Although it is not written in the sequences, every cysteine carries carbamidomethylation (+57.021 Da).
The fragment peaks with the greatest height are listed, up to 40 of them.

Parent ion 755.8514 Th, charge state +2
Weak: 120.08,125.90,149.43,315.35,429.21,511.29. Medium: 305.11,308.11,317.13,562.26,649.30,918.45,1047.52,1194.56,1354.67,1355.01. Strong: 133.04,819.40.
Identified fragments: 562.26: y6, 649.30: y7 +S, 819.40: y9 +GL, 918.45: y10 +V, 1047.52: y11 +E, 1194.56: y12 +F, 317.13: b3 +GVC, 308.11: CF internal, 120.08: Imm-F, 133.04: Imm-C(cam)
Ranked matches:
  GVCFEVGLSGSEGGR	90%
Calculated mass: 1509.6882 Da | Mass error: +0.0 ppm | Explained intensity: 73% | Backbone bonds with an ion: 6 of 14 | Protein match: fructose-bisphosphatase (SMACR_01121, A0A8S8ZS63) | Residues: 200-214 | Species: Sordaria macrospora | Residues whose order the peaks leave open: G1-C3, G7-L8, G10-R15

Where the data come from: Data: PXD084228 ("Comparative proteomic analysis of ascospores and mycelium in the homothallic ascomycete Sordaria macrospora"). Sample origin: Sordaria macrospora. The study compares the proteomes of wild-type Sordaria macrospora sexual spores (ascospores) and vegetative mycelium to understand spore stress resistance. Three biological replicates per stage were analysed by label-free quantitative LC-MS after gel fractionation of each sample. Experimental condition: genotype: wild type; medium: SWG medium. Proteins were proteolysed with trypsin. Instrument: Q Exactive HF, HCD.